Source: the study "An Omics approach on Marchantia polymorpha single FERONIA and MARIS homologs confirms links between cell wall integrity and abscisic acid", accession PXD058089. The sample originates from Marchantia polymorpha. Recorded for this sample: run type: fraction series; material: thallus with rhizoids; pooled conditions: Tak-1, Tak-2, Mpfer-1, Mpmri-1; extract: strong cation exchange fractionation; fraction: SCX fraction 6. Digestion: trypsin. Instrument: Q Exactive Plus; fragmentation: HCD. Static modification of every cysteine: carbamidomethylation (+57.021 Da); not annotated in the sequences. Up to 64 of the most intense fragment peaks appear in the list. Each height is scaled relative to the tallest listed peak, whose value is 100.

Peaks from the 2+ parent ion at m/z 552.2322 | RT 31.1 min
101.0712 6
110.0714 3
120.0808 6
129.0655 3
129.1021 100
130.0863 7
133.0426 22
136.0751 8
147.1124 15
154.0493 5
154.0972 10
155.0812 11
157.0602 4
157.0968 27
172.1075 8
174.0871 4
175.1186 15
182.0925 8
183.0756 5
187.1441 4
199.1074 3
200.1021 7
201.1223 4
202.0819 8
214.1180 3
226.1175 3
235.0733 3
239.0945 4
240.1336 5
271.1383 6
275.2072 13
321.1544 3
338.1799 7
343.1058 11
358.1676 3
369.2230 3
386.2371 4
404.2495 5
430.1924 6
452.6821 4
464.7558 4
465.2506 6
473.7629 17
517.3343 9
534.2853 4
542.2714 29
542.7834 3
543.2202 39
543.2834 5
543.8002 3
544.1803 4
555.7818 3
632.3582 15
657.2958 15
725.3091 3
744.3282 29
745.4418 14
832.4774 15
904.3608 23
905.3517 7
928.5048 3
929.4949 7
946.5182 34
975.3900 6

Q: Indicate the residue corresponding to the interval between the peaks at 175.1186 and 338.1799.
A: Between the peaks lies a gap of 163.0613, matching tyrosine (Y), for which the residue mass is 163.0633.

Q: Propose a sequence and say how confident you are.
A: {"QACSDGFYR": "99%"}

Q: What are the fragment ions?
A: 543.2202 prec-18^2+, 744.3282 y6, 542.2714 y4, 904.3608 y7, 133.0426 imm. C(cam), 657.2958 y5, 175.1186 y1, 343.1058 b3-17, 172.1075 a2, 136.0751 imm. Y, 182.0925 b2-18, 338.1799 y2, 200.1021 b2, 101.0712 a1, 120.0808 imm. F, 975.3900 y8, 183.0756 b2-17, 544.1803 b5-18, 452.6821 y7^2+, 321.1544 y2-17
Probably mixed in: GVNSLDIEKK (2+), giving 147.1124 y1, 157.0968 b2, 271.1383 b3, 275.2072 y2, 358.1676 b4, 404.2495 y3, 517.3343 y4, 632.3582 y5, 745.4418 y6, 832.4774 y7, 946.5182 y8